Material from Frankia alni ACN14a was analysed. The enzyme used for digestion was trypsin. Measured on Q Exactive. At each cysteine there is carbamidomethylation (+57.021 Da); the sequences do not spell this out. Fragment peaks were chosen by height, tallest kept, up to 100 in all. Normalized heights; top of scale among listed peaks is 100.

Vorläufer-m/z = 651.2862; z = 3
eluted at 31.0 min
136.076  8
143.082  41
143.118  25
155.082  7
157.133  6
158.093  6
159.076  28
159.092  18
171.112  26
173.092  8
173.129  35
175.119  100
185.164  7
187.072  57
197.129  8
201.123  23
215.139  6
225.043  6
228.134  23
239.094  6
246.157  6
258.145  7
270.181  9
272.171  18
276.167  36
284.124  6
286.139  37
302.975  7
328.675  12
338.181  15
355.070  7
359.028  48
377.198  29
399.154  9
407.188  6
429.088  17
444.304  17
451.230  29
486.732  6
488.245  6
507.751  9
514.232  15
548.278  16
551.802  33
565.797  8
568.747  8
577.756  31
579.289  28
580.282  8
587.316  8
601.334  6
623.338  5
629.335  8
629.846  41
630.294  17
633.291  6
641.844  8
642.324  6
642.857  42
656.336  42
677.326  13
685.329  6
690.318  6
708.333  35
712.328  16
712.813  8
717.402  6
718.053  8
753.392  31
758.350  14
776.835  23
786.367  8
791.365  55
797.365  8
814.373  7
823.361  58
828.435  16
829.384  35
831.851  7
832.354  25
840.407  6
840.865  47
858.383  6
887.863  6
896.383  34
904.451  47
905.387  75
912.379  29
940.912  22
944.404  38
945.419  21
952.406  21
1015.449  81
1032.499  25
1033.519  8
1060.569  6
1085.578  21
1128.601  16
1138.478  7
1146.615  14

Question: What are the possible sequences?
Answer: AAEQEREWEDEQFER (almost certain)

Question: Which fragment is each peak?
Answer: 175.119: y1 | 905.387: y13++ | 823.361: y6 | 840.865: y12++ | 143.082: b2 | 708.333: y5 | 896.383: y13-H2O++ | 451.230: y3 | 579.289: y4 | 832.354: y12-NH3++ | 776.835: y11++ | 940.912: y14++ | 952.406: y7 | 159.092: immonium W | 712.328: y10++ | 831.851: y12-H2O++ | 814.373: b7 | 1138.478: y8 | 685.329: b6 | 690.318: y5-H2O | 158.093: y1-NH3
Looks chimeric with: DAVADAQYEYR (2+, m/z 650.79): 187.072: b2 | 286.139: b3 | 338.181: y2 | 630.294: y4 | 758.350: y5 | 829.384: y6 | 1015.449: y8